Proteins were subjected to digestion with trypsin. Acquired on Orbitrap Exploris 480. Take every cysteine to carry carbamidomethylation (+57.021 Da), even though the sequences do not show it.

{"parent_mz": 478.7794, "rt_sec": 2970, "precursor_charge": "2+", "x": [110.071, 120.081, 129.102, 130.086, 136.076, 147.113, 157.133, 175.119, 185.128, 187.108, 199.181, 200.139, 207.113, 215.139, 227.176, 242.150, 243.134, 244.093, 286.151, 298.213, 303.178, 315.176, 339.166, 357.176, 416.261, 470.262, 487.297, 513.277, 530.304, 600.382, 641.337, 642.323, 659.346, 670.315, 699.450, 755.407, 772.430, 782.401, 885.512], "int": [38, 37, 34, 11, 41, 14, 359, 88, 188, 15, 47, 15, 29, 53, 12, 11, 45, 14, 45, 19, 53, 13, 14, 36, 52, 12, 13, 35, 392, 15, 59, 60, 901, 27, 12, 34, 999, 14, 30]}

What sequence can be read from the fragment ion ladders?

Given a precursor m/z of 478.7794 and a charge of 2+, the neutral mass equals 955.544 Da.

y series, C-terminal residue first, counted from water plus a proton (19.018):
y1 175.119: +156.101 = R
y2 303.178: +128.059 = Q
y3 416.261: +113.083 = L/I
y4 530.304: +114.043 = N
y5 659.346: +129.042 = E
y6 772.430: +113.084 = L/I
y7 885.512: +113.082 = L/I
Interval from the last y ion to the full peptide (MH+): 71.04 = A

b-ion series, N-terminus onward, starting at 1.007 (a proton):
b2 185.128: +184.121 = perhaps A + L/I (order unknown)
b3 298.213: +113.085 = L/I

The peptide ALIENIQR is the match, with a theoretical mass of 955.545 Da. The ladders do not distinguish L from I.

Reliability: confident
Annotation: 157.133 a2, 175.119 y1, 185.128 b2, 199.181 int LI-CO, 215.139 int IE-CO, 227.176 int LI, 242.150 int IQ, 243.134 int IE, 244.093 int EN, 286.151 y2-NH3, 298.213 b3, 303.178 y2, 339.166 int IEN-H2O, 357.176 int IEN, 416.261 y3, 470.262 prec-NH3^2, 513.277 y4-NH3, 530.304 y4, 641.337 y5-H2O, 642.323 y5-NH3, 659.346 y5, 755.407 y6-NH3, 772.430 y6, 885.512 y7